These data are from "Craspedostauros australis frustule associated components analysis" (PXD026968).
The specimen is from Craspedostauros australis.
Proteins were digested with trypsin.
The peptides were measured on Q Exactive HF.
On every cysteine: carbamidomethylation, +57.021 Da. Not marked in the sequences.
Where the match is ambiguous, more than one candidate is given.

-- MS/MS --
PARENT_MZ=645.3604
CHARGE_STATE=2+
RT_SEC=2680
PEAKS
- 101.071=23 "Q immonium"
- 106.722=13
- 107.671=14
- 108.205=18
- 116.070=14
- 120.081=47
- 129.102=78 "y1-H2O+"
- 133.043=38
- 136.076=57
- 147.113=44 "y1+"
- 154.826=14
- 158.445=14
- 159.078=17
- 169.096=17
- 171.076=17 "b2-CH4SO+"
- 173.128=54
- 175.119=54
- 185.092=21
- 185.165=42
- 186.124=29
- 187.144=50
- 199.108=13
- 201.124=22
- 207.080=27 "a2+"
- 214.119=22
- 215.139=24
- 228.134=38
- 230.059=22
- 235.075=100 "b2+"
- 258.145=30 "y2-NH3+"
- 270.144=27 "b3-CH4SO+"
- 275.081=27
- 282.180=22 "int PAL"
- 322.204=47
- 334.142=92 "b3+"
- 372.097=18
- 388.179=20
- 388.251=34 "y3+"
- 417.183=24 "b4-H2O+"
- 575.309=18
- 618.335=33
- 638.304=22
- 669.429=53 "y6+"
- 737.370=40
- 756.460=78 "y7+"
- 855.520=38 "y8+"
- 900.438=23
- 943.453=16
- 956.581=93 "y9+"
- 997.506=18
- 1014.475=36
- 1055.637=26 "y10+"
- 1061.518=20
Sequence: M(+15.99)SVTVSPALLQK (99%)
Modifications: oxidation on M1; Calculated monoisotopic mass: 1288.7061 Da; Backbone bonds with an ion: 7 of 11; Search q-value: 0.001; Source protein: Uncharacterized protein (CAUS1442_LOCUS7489, A0A7R9WWA4); Species: Craspedostauros australis; Order not shown by the fragments: M1-S2, P7-L9, L10-Q11